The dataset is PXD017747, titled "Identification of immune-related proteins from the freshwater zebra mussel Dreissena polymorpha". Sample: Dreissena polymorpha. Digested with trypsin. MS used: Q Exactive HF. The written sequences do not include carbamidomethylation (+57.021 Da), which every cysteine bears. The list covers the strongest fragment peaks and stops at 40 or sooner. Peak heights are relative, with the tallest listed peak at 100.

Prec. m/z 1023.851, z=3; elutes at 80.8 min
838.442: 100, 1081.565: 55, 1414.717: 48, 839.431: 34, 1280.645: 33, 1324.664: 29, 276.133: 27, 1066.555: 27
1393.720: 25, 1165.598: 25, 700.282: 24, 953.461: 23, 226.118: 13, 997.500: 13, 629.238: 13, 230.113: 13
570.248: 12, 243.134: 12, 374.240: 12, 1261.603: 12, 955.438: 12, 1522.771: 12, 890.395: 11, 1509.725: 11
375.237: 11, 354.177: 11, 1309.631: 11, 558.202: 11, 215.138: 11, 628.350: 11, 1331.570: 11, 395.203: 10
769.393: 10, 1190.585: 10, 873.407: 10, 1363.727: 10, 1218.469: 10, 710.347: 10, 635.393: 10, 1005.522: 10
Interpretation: QTLEDAYSPPANFLEIDVLDPETHGVAK (prob. 90%)
Modifications: none; Monoisotopic mass: 3068.4979 Da; Share of listed intensity explained: 50%; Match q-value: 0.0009; Protein's organism: Dreissena polymorpha; Precursor neutral mass: 3068.531 Da
Fragment ions:
215.138  internal-TL
230.113  b2
243.134  internal-LE
374.240  y4
395.203  internal-THGV
570.248  b5-NH3
838.442  y8
890.395  b8-H2O
953.461  y9
1066.555  y10
1081.565  y20²⁺
1165.598  y11
1280.645  y12
1393.720  y13
1522.771  y14